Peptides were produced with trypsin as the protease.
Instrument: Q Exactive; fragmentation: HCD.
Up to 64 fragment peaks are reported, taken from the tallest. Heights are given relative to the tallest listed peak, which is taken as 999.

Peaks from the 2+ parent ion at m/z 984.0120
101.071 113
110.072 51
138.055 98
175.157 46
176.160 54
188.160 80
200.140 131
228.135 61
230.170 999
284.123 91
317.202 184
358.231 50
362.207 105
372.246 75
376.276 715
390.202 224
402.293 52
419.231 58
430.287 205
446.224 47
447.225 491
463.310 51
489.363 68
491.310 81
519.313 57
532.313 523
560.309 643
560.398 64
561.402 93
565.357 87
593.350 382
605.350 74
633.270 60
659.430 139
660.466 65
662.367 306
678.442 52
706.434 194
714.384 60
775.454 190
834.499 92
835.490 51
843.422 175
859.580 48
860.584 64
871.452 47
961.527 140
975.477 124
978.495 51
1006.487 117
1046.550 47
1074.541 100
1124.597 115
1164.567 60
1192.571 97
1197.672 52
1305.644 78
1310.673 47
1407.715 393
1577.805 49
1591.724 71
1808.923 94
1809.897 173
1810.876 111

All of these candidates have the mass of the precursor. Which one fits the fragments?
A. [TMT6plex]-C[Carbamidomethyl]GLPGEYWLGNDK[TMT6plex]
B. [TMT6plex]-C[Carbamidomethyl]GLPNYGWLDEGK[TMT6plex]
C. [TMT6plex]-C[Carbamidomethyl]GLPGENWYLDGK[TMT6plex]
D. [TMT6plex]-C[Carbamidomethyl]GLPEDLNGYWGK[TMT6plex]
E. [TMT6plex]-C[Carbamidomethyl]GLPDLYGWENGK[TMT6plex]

Option: A; peptide: [TMT6plex]-C[Carbamidomethyl]GLPGEYWLGNDK[TMT6plex].

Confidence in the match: secure, 99%
Peak identities: 376.276 is y1 | 491.310 is y2 | 605.350 is y3 | 662.367 is y4 | 775.454 is y5 | 961.527 is y6 | 1124.597 is y7 | 1310.673 is y9 | 1407.715 is y10 | 1577.805 is y12 | 390.202 is b1 | 447.225 is b2 | 560.309 is b3 | 714.384 is b5 | 843.422 is b6 | 1006.487 is b7 | 1192.571 is b8 | 1305.644 is b9 | 1591.724 is b12 | 362.207 is a1 | 419.231 is a2 | 532.313 is a3 | 978.495 is a7 | 1164.567 is a8 | 284.123 is internal PGE | 633.270 is internal PGEYW | 230.170 is whole tag